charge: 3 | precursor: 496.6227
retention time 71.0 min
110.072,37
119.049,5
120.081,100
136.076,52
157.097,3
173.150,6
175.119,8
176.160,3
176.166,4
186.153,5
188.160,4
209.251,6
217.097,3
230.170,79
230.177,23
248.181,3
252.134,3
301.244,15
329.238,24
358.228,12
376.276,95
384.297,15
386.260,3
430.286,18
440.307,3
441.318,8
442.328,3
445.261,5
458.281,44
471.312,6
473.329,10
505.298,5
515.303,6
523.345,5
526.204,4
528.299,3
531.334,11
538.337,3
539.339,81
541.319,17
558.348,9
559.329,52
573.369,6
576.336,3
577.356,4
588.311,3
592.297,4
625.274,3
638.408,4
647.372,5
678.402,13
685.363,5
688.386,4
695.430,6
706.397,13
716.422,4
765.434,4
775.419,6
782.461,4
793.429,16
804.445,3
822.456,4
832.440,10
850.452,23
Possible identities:
* [TMT6plex]-VETFSGVYK[TMT6plex] - 0.99
Modifications: a TMT 6/10/11-plex tag on the N-terminus and a TMT 6/10/11-plex tag on K9; Molecular formula: C64[13C]8H112N12[15N]2O19; Theoretical neutral mass: 1486.8437 Da; Error: +1.7 ppm; Bond coverage: 8 of 8; Protein match: Small ribosomal subunit protein eS7 (RPS7, P62081); Residues: 170-178; Taxon: Homo sapiens; Observed mass: 1486.846 Da; Order taken from the database: none
Fragment assignments: 120.081 = immonium F, 136.076 = immonium Y, 157.097 = internal GV, 230.170 = intact tag, 301.244 = a1, 329.238 = b1, 376.276 = y1, 430.286 = a2, 458.281 = b2, 531.334 = a3, 539.339 = y2, 541.319 = b3-H2O, 559.329 = b3, 638.408 = y3, 678.402 = y4-NH3, 688.386 = b4-H2O, 695.430 = y4, 706.397 = b4, 765.434 = y5-NH3, 775.419 = b5-H2O, 782.461 = y5, 793.429 = b5, 822.456 = a6, 832.440 = b6-H2O, 850.452 = b6

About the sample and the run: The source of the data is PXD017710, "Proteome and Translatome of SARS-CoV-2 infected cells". Sample origin: Homo sapiens. Cleavage enzyme: trypsin. Fragment spectra were generated by HCD and measured on Q Exactive HF.